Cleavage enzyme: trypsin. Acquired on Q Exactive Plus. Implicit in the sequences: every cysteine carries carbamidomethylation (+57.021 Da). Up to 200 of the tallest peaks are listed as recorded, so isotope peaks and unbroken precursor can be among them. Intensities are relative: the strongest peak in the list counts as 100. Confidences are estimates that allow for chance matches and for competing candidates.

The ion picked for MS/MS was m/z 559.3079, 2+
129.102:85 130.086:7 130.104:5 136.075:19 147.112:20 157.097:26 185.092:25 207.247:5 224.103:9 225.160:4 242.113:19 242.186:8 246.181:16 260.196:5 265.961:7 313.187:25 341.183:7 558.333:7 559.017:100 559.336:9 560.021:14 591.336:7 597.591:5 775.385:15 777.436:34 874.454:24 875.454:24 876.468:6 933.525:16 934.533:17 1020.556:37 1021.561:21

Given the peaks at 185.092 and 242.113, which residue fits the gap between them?
That is a gap of 57.021, so it matches glycine (G) (residue mass 57.021).

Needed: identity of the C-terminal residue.
The residue is lysine (K).

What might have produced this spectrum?
PSGVSVTTELK 99%

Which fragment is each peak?
y1 +K: 147.112
y2 +L: 260.196
y5 +TTE: 591.336
y7 +SV: 777.436
y9 +GV: 933.525
y10 +S: 1020.556
b2 +PS: 185.092
b3 +G: 242.113
b4 +V: 341.183
y1-H2O: 129.102
y1-NH3: 130.086
y2-H2O: 242.186
b3-H2O: 224.103
a2: 157.097
a4: 313.187
y1-H2O isotope: 130.104
y9 isotope: 934.533
y10 isotope: 1021.561

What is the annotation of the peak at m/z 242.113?
The m/z 242.113 peak is b3, meaning the first 3 residues (PSG), charge 1+.

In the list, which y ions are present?
y1, y2, y5, y7, y9 and y10.

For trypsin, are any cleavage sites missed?
No, none.

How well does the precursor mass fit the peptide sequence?
Calculated m/z 559.3086 implies an error of -1.3 ppm.